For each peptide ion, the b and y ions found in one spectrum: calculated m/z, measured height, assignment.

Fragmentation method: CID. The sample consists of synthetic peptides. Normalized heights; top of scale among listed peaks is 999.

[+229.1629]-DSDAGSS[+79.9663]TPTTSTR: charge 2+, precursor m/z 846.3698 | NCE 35
mz[547.256]=999 <b3>
mz[662.347]=639 <y6>
mz[763.394]=599 <y7>
mz[1145.483]=400 <y11>
mz[675.315]=230 <b5>
mz[345.197]=190 <b1>
mz[618.293]=170 <b4>
mz[573.245]=160 <y11^2>
mz[762.347]=130 <b6>
mz[674.275]=100 <y13^2>
mz[432.229]=90 <b2>
mz[630.759]=90 <y12^2>
mz[1074.446]=90 <y10>
mz[1030.393]=80 <b8>
mz[1347.542]=80 <y13>
mz[363.199]=50 <y3>
mz[1017.425]=50 <y9>
mz[1127.446]=50 <b9>
mz[1329.541]=50 <b11>
mz[464.246]=40 <y4>
mz[565.294]=40 <y5>
mz[930.393]=40 <y8>
mz[276.167]=20 <y2>
mz[465.700]=20 <y8^2>
mz[509.216]=20 <y9^2>
mz[929.345]=20 <b7>
mz[1517.621]=20 <b13>
mz[1260.510]=10 <y12>

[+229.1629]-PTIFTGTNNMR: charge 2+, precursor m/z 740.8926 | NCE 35
mz[940.431]=999 <y8>
mz[688.423]=591 <b4>
mz[541.355]=430 <b3>
mz[793.362]=376 <y7>
mz[428.271]=311 <b2>
mz[692.314]=301 <y6>
mz[789.471]=279 <b5>
mz[1053.515]=269 <y9>
mz[1306.666]=193 <b10>
mz[1175.626]=183 <b9>
mz[1154.562]=172 <y10>
mz[947.540]=161 <b7>
mz[1061.583]=150 <b8>
mz[846.492]=107 <b6>
mz[635.293]=64 <y5>
mz[534.245]=43 <y4>
mz[306.159]=32 <y2>
mz[420.202]=32 <y3>
mz[470.719]=21 <y8^2>
mz[327.223]=11 <b1>
mz[527.261]=11 <y9^2>

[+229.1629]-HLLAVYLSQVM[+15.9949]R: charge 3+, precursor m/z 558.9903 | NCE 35
mz[520.329]=999 <b7^2>
mz[636.313]=849 <y5>
mz[463.787]=829 <b6^2>
mz[750.926]=370 <b11^2>
mz[627.874]=360 <b9^2>
mz[677.408]=340 <b10^2>
mz[332.721]=300 <b4^2>
mz[382.255]=290 <b5^2>
mz[763.503]=290 <b5>
mz[421.223]=260 <y3>
mz[549.281]=260 <y4>
mz[749.397]=260 <y6>
mz[506.268]=190 <y8^2>
mz[664.434]=170 <b4>
mz[912.461]=160 <y7>
mz[541.787]=130 <y9^2>
mz[322.154]=120 <y2>
mz[456.734]=120 <y7^2>
mz[375.202]=100 <y6^2>
mz[926.566]=90 <b6>
mz[593.397]=80 <b3>
mz[175.119]=60 <y1>
mz[480.313]=40 <b2>
mz[297.202]=30 <b3^2>
mz[563.845]=30 <b8^2>
mz[598.329]=30 <y10^2>
mz[1039.650]=30 <b7>
mz[1011.529]=20 <y8>
mz[1082.566]=20 <y9>
mz[275.144]=10 <y4^2>
mz[318.660]=10 <y5^2>
mz[367.229]=10 <b1>

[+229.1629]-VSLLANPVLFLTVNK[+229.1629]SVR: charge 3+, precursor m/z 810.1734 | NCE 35
mz[1136.724]=999 <b9>
mz[1050.641]=649 <y17^2>
mz[827.519]=639 <b6>
mz[642.439]=340 <b4>
mz[1127.701]=300 <b17^2>
mz[1032.636]=290 <y7>
mz[713.476]=250 <b5>
mz[950.583]=220 <y15^2>
mz[894.041]=210 <y14^2>
mz[1292.789]=210 <y9>
mz[801.501]=180 <y12^2>
mz[1145.720]=180 <y8>
mz[529.355]=170 <b3>
mz[858.522]=170 <y13^2>
mz[646.898]=160 <y9^2>
mz[718.477]=150 <y4>
mz[931.589]=150 <y6>
mz[1405.873]=140 <y10>
mz[832.520]=130 <y5>
mz[703.440]=120 <y10^2>
mz[1023.640]=120 <b8>
mz[1007.125]=110 <y16^2>
mz[1034.650]=110 <b15^2>
mz[329.239]=100 <b1>
mz[416.271]=100 <b2>
mz[573.364]=90 <y8^2>
mz[1601.994]=70 <y12>
mz[516.822]=60 <y7^2>
mz[752.974]=60 <y11^2>
mz[359.742]=50 <y4^2>
mz[1078.166]=40 <b16^2>
mz[1283.792]=40 <b10>
mz[361.219]=30 <y3>
mz[924.572]=30 <b7>
mz[416.764]=20 <y5^2>
mz[1396.877]=20 <b11>
mz[466.298]=10 <y6^2>
mz[1504.941]=10 <y11>
mz[1716.037]=10 <y13>

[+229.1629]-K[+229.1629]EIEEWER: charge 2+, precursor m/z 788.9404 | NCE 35
mz[701.885]=999 <b7^2>
mz[958.597]=769 <b4>
mz[1087.640]=699 <b5>
mz[619.283]=559 <y4>
mz[490.241]=549 <y3>
mz[1402.762]=490 <b7>
mz[716.471]=430 <b2>
mz[861.410]=390 <y6>
mz[544.324]=270 <b5^2>
mz[587.428]=220 <b1>
mz[637.363]=200 <b6^2>
mz[829.555]=180 <b3>
mz[990.453]=180 <y7>
mz[748.326]=130 <y5>
mz[479.802]=120 <b4^2>
mz[1273.719]=110 <b6>

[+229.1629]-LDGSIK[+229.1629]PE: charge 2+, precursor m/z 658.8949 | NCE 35
mz[536.842]=999 <b6^2>
mz[458.281]=400 <b2>
mz[859.509]=360 <y6>
mz[602.335]=340 <b4>
mz[974.536]=190 <y7>
mz[715.419]=100 <b5>
mz[343.254]=80 <b1>
mz[585.368]=70 <b7^2>
mz[515.303]=50 <b3>
mz[802.487]=30 <y5>
mz[1072.677]=30 <b6>
mz[245.113]=20 <y2>

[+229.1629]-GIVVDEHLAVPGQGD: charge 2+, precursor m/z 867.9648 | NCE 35
mz[1262.731]=999 <b10>
mz[473.199]=649 <y5>
mz[801.446]=539 <b14^2>
mz[1163.662]=210 <b9>
mz[582.335]=140 <b9^2>
mz[631.869]=130 <b10^2>
mz[713.440]=130 <b5>
mz[1092.625]=110 <b8>
mz[772.935]=90 <b13^2>
mz[572.267]=80 <y6>
mz[546.816]=50 <b8^2>
mz[842.482]=50 <b6>
mz[979.541]=50 <b7>
mz[490.274]=30 <b7^2>
mz[680.395]=30 <b11^2>
mz[1022.490]=30 <y10>
mz[376.146]=20 <y4>
mz[598.413]=20 <b4>
mz[618.796]=20 <y12^2>
mz[708.906]=20 <b12^2>
mz[756.389]=20 <y8>
mz[400.276]=10 <b2>
mz[499.344]=10 <b3>
mz[643.305]=10 <y7>
mz[893.448]=10 <y9>
mz[1137.517]=10 <y11>
mz[1359.783]=10 <b11>

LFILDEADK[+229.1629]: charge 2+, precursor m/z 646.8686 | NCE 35
mz[491.303]=999 <y2>
mz[806.409]=849 <y5>
mz[562.340]=829 <y3>
mz[516.792]=729 <y7^2>
mz[376.276]=609 <y1>
mz[374.244]=490 <b3>
mz[919.493]=470 <y6>
mz[691.382]=450 <y4>
mz[261.160]=430 <b2>
mz[602.355]=230 <b5>
mz[460.250]=200 <y6^2>
mz[731.397]=190 <b6>
mz[802.435]=190 <b7>
mz[487.328]=180 <b4>
mz[590.327]=100 <y8^2>
mz[917.461]=80 <b8>
mz[1032.578]=50 <y7>
mz[403.708]=20 <y5^2>
mz[346.195]=10 <y4^2>

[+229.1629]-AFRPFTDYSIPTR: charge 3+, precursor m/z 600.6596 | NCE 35
mz[532.790]=999 <b7^2>
mz[736.399]=639 <y6>
mz[657.838]=290 <b9^2>
mz[714.380]=290 <b10^2>
mz[813.430]=150 <b12^2>
mz[573.336]=120 <y5>
mz[701.430]=90 <b4>
mz[373.219]=80 <y3>
mz[302.692]=70 <b3^2>
mz[851.426]=60 <y7>
mz[952.473]=50 <y8>
mz[448.276]=40 <b2>
mz[1196.595]=40 <y10>
mz[175.119]=30 <y1>
mz[475.276]=30 <b6^2>
mz[486.303]=30 <y4>
mz[614.322]=30 <b8^2>
mz[762.906]=30 <b11^2>
mz[301.207]=20 <b1>
mz[676.852]=20 <y11^2>
mz[750.386]=20 <y12^2>
mz[1314.668]=20 <b9>
mz[1427.752]=20 <b10>
mz[424.753]=10 <b5^2>
mz[550.275]=10 <y9^2>
mz[604.377]=10 <b3>

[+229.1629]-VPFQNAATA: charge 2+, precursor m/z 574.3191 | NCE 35
mz[957.536]=999 <b7>
mz[329.239]=478 <b1>
mz[819.400]=434 <y8>
mz[191.103]=261 <y2>
mz[886.498]=217 <b6>
mz[447.220]=174 <y5>
mz[701.418]=174 <b4>
mz[262.140]=43 <y3>
mz[426.291]=43 <b2>
mz[815.461]=43 <b5>

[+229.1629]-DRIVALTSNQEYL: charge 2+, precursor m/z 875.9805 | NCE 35
mz[728.901]=999 <b11^2>
mz[810.433]=619 <b12^2>
mz[664.380]=220 <b10^2>
mz[897.572]=140 <b6>
mz[713.451]=90 <b4>
mz[784.488]=80 <b5>
mz[998.620]=70 <b7>
mz[600.351]=60 <b9^2>
mz[1199.695]=60 <b9>
mz[1456.796]=60 <b11>
mz[345.197]=50 <b1>
mz[854.389]=40 <y7>
mz[1327.753]=40 <b10>
mz[1406.764]=40 <y12>
mz[1085.652]=30 <b8>
mz[501.298]=20 <b2>
mz[543.329]=20 <b8^2>
mz[614.382]=20 <b3>
mz[295.165]=10 <y2>
mz[552.266]=10 <y4>
mz[753.341]=10 <y6>
mz[967.473]=10 <y8>
mz[1038.510]=10 <y9>

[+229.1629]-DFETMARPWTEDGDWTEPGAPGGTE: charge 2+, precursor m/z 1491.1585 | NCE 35
mz[1708.784]=999 <b12>
mz[1261.560]=749 <b20^2>
mz[685.315]=629 <y8>
mz[1880.832]=619 <b14>
mz[1149.005]=450 <b17^2>
mz[940.920]=320 <b14^2>
mz[1226.042]=280 <b19^2>
mz[460.204]=270 <y5>
mz[854.896]=250 <b12^2>
mz[1080.535]=200 <b7>
mz[814.358]=110 <y9>
mz[1593.757]=110 <b11>
mz[1101.485]=100 <y11>
mz[1417.632]=100 <b24^2>
mz[1084.483]=90 <b16^2>
mz[1367.108]=90 <b23^2>
mz[621.308]=80 <b3>
mz[1273.533]=80 <y13>
mz[853.396]=70 <b5>
mz[1197.531]=70 <b18^2>
mz[924.433]=60 <b6>
mz[1033.959]=60 <b15^2>
mz[1216.512]=60 <y12>
mz[1363.667]=60 <b9>
mz[1901.782]=50 <y18>
mz[531.241]=40 <y6>
mz[1310.087]=40 <b21^2>
mz[722.356]=30 <b4>
mz[1338.597]=30 <b22^2>
mz[1464.714]=30 <b10>
mz[1765.805]=30 <b13>
mz[492.266]=20 <b2>
mz[1130.484]=20 <y21^2>
mz[883.406]=10 <b13^2>
mz[1029.445]=10 <y19^2>
mz[1177.587]=10 <b8>
mz[1181.008]=10 <y22^2>
mz[1319.064]=10 <y24^2>

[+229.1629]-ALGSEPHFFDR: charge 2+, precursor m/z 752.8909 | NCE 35
mz[687.387]=999 <b5>
mz[818.394]=839 <y6>
mz[721.342]=589 <y5>
mz[1330.663]=400 <b10>
mz[1091.490]=260 <y9>
mz[301.207]=220 <b1>
mz[461.253]=210 <b7^2>
mz[1204.575]=200 <y10>
mz[665.835]=190 <b10^2>
mz[414.291]=180 <b2>
mz[534.787]=140 <b8^2>
mz[558.345]=130 <b4>
mz[608.322]=110 <b9^2>
mz[921.499]=100 <b7>
mz[471.313]=90 <b3>
mz[474.222]=90 <y7^2>
mz[584.283]=80 <y4>
mz[784.440]=80 <b6>
mz[1034.469]=70 <y8>
mz[1068.568]=70 <b8>
mz[947.437]=40 <y7>
mz[437.214]=30 <y3>
mz[602.791]=30 <y10^2>
mz[409.701]=20 <y6^2>
mz[1215.636]=20 <b9>
mz[546.249]=10 <y9^2>